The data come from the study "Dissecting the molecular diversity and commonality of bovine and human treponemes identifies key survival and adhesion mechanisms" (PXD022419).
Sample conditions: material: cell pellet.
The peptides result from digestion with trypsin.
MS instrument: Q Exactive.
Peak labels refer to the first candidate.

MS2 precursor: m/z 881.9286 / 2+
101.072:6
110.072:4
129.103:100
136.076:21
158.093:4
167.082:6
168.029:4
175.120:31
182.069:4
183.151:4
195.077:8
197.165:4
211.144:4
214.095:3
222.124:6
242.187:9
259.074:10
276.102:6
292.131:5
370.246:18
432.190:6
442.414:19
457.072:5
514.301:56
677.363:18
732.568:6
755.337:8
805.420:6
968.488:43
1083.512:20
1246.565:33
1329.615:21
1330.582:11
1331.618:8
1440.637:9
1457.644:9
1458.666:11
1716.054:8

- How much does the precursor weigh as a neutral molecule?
  By the relation M = (m/z − 1.00728) × 2, M is 1761.843 Da.

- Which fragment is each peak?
  y1 +R: 175.120
y4 +PIE: 514.301
y5 +Y: 677.363
y6 +Q: 805.420
y7 +Y: 968.488
y8 +D: 1083.512
y9 +Y: 1246.565
b2 +LK: 242.187
b3 +Q: 370.246
y1-NH3: 158.093
y10-CH4SO: 1329.615
PI-CO internal: 183.151
PI internal: 211.144
QM(+15.99) internal: 276.102
YQ internal: 292.131
imm Q: 101.072
imm Y: 136.076

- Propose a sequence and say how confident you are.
    LKQM(+15.99)YDYQYPIER | 98%